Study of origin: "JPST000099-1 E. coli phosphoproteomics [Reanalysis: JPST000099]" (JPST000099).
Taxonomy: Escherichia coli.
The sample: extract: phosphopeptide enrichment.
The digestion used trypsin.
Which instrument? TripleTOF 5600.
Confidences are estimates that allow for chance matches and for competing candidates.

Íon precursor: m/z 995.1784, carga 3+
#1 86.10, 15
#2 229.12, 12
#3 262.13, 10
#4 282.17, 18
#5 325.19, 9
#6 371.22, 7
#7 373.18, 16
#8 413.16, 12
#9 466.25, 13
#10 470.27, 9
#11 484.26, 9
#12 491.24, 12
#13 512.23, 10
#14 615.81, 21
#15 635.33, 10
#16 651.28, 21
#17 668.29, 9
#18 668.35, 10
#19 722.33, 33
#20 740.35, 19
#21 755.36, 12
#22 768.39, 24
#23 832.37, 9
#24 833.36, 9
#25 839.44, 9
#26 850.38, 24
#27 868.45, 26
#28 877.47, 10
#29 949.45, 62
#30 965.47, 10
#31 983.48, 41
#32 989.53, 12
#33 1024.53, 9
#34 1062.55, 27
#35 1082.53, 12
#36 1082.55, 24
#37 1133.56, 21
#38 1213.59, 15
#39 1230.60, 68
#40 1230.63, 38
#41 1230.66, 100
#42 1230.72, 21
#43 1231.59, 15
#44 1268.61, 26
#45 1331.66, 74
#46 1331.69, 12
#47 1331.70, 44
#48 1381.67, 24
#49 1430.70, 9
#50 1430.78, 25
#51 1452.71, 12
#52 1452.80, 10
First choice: DKPEDAVLDVQ(deam)GIATVTPAIVQAC(cam)TQDK, leaning; alternatively DKPEDAVLDVQGIATVTPAIVQAC(cam)TQDK picked at isotope +1, doubtful
A deamidated peptide is hard to tell from a heavier isotope of the unmodified one.
Source protein: Acid stress chaperone HdeA (hdeA, P0AET0) | Organism: Escherichia coli | Neutral mass: 2982.513 Da
Peak annotations (first sequence):
immonium L/I 86.10
int. LD 229.12
y4 491.24
y11++ 615.81
y5 651.28
b7 755.36
b15-H2O++ 768.39
y7-H2O 832.37
y7-NH3 833.36
y7 850.38
b8 868.45
y8 949.45
b9-H2O 965.47
b9 983.48
b10 1082.53
y10 1133.56
y11-NH3 1213.59
y11 1230.60
b12 1268.61
y12 1331.66
b13 1381.67
b14 1452.71